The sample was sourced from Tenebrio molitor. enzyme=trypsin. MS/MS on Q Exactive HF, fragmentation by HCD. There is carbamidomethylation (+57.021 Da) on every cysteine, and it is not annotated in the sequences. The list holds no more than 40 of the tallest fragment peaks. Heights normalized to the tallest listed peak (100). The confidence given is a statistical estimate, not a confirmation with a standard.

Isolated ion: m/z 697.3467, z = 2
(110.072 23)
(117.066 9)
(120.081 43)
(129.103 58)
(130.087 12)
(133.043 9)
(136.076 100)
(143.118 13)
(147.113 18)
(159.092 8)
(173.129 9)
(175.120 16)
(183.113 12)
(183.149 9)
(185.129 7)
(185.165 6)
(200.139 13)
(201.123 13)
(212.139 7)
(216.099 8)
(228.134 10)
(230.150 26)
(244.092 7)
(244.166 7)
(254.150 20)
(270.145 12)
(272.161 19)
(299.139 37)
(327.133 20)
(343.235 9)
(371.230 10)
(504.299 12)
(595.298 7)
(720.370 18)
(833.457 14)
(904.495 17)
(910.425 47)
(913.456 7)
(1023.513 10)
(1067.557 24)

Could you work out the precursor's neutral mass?
Taking the proton mass 1.00728 off the m/z and then multiplying by 2 gives 1392.679 Da.

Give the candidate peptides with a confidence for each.
YYYAITDMVVR (99%)

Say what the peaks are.
  136.076 imm. Y
  175.120 y1
  299.139 a2
  327.133 b2
  504.299 y4
  720.370 y6
  833.457 y7
  904.495 y8
  1067.557 y9
Further peaks fit a co-eluting peptide: VTAVIPCFPYAR, charge 2, m/z 697.37; its peaks: b2 201.123, b3 272.161, b4 371.230, y7 910.425, y8 1023.513